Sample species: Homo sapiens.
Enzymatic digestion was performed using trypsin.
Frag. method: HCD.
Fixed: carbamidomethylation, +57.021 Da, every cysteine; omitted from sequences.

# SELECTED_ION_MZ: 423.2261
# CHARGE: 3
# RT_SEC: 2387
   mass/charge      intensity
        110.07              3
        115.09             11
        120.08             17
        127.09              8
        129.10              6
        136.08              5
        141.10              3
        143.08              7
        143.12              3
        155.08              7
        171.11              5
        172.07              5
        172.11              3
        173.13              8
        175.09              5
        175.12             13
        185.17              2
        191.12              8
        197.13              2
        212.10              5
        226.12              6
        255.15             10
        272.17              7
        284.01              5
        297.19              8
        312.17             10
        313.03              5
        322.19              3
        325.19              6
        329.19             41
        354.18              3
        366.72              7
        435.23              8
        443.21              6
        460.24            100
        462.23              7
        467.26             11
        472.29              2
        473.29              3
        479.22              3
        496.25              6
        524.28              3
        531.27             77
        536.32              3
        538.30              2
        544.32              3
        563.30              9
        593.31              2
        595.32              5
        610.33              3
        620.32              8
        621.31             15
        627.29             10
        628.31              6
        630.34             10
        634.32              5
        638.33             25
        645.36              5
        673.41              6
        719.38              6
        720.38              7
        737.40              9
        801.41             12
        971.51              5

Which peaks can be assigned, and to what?
115.09: a2, 127.09: int GP-28, 143.08: b2, 143.12: int GL-28, 155.08: int GP, 171.11: int GL, 172.07: int GN, 172.11: a3, 175.12: y1, 212.10: int GPG, 226.12: int AGP, 255.15: y2-17, 272.17: y2, 312.17: y3-17, 325.19: int GPGL, 329.19: y3, 354.18: b5, 443.21: y4-17, 460.24: y4, 467.26: b6, 524.28: b7, 531.27: y5, 538.30: int PGLGNV, 563.30: y12^2, 610.33: a8, 620.32: b8-18, 621.31: b8-17, 630.34: y6, 638.33: b8, 719.38: b9-18, 720.38: b9-17, 737.40: b9, 801.41: y8, 971.51: y10

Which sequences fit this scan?
AAGPGLGNVAMGPR, 0.99

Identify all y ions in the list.
y1, y2, y3, y4, y5, y6, y8, y10 and y12.

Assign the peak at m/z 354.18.
You are looking at b5 at m/z 354.18, which corresponds to the first 5 residues (AAGPG), charge 1+.

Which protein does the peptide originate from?
AT-rich interactive domain-containing protein 1A (ARID1A, O14497), residues 1263 to 1276.

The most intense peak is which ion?
At m/z 460.24: y4, corresponding to the last 4 residues (MGPR), charge 1+.